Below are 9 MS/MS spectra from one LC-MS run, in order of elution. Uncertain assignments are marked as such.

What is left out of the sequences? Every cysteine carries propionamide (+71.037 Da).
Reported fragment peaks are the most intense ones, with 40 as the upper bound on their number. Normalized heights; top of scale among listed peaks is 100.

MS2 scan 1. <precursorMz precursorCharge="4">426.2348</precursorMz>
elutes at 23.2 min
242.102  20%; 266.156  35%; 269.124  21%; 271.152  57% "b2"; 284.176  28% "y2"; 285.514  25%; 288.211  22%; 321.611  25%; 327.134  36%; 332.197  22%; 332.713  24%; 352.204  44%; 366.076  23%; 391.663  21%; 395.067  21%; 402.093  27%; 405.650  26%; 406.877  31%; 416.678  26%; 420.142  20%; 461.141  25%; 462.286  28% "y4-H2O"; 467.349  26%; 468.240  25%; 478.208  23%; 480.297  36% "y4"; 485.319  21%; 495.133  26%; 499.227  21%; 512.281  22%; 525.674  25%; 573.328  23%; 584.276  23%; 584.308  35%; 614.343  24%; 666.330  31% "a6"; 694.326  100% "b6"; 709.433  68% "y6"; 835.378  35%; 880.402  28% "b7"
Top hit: RNPDT(-18.01)QWITKPVHK - 20%; else RNPD(-18.01)TQWITKPVHK - 10%
Too few site-determining ions to place the modification firmly.
Precursor neutral mass: 1700.910 Da

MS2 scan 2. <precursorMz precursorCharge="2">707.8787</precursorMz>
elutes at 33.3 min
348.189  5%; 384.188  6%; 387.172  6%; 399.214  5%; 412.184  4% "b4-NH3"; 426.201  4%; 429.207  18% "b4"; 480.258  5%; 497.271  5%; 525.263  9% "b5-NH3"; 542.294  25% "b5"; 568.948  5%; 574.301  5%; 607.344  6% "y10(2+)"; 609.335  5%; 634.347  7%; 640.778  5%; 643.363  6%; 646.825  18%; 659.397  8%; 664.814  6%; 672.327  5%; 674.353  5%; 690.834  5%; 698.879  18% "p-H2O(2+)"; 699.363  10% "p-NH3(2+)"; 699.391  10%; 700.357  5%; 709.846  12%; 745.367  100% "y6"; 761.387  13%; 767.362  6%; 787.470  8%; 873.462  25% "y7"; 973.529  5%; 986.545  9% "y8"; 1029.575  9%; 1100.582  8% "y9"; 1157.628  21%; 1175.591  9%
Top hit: SNLNLKPGECLR - 90%
PTMs: only the fixed ones
Molecular formula: C59H103N19O19S
Theoretical neutral mass: 1413.7398 Da
Explained intensity: 52%
Precursor neutral mass: 1413.743 Da

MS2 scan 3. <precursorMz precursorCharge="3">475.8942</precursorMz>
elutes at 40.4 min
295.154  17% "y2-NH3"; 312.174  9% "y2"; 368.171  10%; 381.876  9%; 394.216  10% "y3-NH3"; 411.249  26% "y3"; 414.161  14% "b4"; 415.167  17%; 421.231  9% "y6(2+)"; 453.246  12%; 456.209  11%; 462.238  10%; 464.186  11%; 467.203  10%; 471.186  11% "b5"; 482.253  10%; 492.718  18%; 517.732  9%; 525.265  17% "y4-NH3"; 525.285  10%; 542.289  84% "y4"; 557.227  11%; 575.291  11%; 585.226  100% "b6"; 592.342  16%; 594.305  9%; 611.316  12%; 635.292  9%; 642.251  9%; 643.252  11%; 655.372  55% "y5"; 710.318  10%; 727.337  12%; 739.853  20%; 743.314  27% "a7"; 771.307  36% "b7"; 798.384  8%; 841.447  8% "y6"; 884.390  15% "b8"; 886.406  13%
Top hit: QT(-18.01)SDGNWLMVHR - 35%; else QTS(-18.01)DGNWLMVHR - 25%; else QTSD(-18.01)GNWLMVHR - 25%
Too few site-determining ions to place the modification firmly.
Precursor neutral mass: 1424.661 Da

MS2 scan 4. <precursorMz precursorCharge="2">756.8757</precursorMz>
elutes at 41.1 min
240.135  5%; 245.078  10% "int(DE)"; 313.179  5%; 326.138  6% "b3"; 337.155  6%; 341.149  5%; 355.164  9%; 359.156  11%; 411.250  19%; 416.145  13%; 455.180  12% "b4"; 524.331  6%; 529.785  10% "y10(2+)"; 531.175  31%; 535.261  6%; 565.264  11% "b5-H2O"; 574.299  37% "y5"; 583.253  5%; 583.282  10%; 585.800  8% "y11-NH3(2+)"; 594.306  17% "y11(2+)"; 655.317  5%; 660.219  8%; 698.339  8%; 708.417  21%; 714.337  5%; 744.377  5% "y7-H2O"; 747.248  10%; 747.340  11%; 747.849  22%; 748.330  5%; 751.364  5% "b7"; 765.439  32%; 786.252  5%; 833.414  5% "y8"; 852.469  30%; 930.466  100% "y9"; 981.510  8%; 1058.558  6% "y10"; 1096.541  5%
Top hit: (-18.01)-EVDEKPASTPWGSK - 40%
Precursor neutral mass: 1511.737 Da

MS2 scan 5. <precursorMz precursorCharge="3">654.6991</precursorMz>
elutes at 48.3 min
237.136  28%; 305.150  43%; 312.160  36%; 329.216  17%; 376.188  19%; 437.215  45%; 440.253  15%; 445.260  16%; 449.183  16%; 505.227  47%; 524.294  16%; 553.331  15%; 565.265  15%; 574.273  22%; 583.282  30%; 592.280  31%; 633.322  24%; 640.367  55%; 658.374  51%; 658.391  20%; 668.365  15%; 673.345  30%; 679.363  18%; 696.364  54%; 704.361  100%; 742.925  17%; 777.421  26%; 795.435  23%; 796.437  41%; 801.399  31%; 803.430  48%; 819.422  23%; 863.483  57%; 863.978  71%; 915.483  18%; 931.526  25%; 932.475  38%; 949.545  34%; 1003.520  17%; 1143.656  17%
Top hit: no reliable match
Precursor neutral mass: 1961.075 Da

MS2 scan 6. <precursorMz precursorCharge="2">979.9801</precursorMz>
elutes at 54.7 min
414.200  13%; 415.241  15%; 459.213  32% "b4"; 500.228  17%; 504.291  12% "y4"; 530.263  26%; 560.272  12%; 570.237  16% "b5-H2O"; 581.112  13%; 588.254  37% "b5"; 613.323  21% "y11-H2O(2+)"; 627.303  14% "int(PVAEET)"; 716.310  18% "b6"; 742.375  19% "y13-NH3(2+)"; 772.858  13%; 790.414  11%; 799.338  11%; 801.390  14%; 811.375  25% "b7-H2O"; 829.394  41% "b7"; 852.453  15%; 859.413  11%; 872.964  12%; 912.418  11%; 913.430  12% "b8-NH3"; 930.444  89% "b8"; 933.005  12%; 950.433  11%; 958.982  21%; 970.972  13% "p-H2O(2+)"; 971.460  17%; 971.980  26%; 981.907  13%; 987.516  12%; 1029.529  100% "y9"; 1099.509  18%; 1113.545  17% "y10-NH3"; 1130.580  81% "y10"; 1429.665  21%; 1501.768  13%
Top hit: SELEEQLTPVAEETR(+0.98)AR - 30%; else SELEEQLTPVAEETRAR(+0.98) - 5%
Too few site-determining ions to place the modification firmly.
Precursor neutral mass: 1957.946 Da

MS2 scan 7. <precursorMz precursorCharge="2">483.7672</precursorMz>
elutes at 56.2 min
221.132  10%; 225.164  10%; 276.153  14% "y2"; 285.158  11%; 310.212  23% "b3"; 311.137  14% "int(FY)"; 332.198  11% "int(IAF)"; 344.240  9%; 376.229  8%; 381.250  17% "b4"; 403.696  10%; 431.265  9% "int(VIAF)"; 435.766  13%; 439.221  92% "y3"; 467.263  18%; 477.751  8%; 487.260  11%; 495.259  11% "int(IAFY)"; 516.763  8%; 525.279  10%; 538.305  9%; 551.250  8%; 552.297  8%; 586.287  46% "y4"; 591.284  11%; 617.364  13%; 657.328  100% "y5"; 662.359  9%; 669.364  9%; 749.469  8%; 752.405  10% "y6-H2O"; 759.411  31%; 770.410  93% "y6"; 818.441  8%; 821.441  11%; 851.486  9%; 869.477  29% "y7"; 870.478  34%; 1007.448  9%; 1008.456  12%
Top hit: PVIAFYEK - 99%
PTMs: none
Molecular formula: C48H71N9O12
Theoretical neutral mass: 965.5222 Da
Explained intensity: 60%
Precursor neutral mass: 965.520 Da

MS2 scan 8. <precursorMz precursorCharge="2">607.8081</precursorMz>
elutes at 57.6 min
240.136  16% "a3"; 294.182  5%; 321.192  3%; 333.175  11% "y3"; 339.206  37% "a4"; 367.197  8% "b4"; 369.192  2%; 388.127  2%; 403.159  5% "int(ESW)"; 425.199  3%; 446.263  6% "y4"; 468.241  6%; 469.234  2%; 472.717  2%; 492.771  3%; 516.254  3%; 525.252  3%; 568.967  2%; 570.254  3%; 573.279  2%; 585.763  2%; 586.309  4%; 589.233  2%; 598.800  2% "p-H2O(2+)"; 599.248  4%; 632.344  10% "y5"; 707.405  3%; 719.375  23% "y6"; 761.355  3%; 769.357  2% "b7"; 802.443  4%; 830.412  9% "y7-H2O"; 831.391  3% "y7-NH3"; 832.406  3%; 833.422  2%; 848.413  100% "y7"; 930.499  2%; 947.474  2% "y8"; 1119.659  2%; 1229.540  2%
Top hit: AD(-18.01)VVESWIGEK - 85%
PTMs: dehydration on D2
Molecular formula: C55H83N13O18
Theoretical neutral mass: 1213.5979 Da
Explained intensity: 76%
Precursor neutral mass: 1213.602 Da

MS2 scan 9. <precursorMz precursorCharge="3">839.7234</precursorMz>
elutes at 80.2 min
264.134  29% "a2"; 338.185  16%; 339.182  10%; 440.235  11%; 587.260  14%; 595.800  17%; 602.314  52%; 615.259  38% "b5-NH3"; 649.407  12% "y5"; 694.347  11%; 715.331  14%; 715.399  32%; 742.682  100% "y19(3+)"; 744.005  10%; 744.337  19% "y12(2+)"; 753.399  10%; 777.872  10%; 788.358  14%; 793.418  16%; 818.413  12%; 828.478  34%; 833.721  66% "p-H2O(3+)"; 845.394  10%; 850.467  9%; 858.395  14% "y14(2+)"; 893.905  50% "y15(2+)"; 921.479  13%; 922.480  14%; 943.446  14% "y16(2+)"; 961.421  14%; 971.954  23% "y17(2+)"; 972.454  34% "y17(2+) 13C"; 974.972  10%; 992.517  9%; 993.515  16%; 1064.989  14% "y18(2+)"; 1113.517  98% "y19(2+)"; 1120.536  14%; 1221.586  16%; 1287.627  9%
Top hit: QYPWGVAEVEN(-17.03)GEHCDFTILR - 35%
Precursor neutral mass: 2516.148 Da

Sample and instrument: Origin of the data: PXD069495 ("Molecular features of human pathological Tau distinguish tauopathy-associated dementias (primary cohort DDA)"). Organism of origin: Homo sapiens. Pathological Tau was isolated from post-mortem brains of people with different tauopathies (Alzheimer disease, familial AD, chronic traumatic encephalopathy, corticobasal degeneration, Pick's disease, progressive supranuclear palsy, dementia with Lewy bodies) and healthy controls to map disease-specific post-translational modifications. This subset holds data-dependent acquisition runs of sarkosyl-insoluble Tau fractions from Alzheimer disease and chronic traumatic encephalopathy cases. The sample: material: cerebral cortex; clinical group: chronic traumatic encephalopathy; extract: sarkosyl-insoluble fraction. The protein sample was treated with trypsin for digestion. The measurements were made on timsTOF Pro.